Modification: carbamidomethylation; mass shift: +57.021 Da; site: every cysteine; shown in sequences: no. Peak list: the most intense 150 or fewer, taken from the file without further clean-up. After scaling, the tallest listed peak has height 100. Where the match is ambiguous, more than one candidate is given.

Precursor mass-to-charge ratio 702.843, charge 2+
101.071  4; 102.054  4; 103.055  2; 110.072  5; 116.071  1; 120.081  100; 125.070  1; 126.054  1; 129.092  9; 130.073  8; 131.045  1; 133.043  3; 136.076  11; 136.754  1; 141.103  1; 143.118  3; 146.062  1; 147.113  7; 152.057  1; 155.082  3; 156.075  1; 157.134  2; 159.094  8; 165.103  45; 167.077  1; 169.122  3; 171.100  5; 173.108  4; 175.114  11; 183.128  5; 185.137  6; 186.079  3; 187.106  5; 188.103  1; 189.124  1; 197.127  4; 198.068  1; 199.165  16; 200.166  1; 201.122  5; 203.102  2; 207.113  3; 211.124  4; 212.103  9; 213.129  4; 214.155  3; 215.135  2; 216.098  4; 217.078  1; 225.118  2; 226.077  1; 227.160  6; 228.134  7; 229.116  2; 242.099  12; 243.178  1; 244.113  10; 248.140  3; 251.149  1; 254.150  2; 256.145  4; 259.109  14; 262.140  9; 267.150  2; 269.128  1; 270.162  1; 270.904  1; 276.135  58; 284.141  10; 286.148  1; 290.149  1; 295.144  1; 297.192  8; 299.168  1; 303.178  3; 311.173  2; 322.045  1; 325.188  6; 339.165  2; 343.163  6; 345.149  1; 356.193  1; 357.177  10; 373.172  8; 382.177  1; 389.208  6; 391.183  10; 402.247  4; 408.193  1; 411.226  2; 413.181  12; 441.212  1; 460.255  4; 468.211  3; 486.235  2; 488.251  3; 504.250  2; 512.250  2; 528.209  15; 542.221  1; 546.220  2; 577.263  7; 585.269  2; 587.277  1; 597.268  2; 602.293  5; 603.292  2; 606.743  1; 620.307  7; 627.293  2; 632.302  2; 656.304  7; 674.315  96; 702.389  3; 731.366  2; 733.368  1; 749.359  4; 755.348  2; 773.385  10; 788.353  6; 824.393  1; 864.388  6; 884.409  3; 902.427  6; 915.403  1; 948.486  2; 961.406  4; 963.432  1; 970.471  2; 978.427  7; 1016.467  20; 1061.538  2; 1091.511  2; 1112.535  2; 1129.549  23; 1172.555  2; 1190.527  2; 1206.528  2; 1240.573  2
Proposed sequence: FQINEVPWEDK
Reliability: 0.99
Other contenders: none close
Theoretical neutral mass: 1403.6721 Da | Matched intensity: 57% | Bond coverage: 9 of 10 | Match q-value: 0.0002 | From protein: Cystatin-D (CST5, P28325) | Protein positions: 121-131 | Protein's organism: Homo sapiens | Precursor neutral mass: 1403.671 Da | Specificity: one end was not made by the enzyme
Identified fragments: [(101.07, "imm Q"), (102.05, "imm E"), (120.08, "imm F"), (147.11, "y1"), (159.09, "imm W"), (197.13, "internal VP"), (228.13, "internal IN"), (248.14, "a2"), (256.15, "internal PW-CO"), (259.11, "b2-NH3"), (262.14, "y2"), (276.14, "b2"), (284.14, "internal PW"), (339.17, "internal INE-H2O"), (343.16, "internal NEV"), (356.19, "internal QIN"), (357.18, "internal INE"), (373.17, "y3-H2O"), (391.18, "y3"), (413.18, "internal PWE"), (486.24, "b4-NH3"), (512.25, "internal EVPW"), (528.21, "internal PWED"), (577.26, "y4"), (620.31, "y10-H2O++"), (632.30, "b5"), (656.30, "y5-H2O"), (674.32, "y5"), (731.37, "b6"), (773.39, "y6"), (884.41, "y7-H2O"), (902.43, "y7"), (1016.47, "y8"), (1112.54, "y9-NH3"), (1129.55, "y9"), (1240.57, "b10-H2O")]

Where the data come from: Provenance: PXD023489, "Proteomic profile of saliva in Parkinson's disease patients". Organism(s): Homo sapiens. The sample: material: saliva. Protease: trypsin. Which instrument? Q Exactive.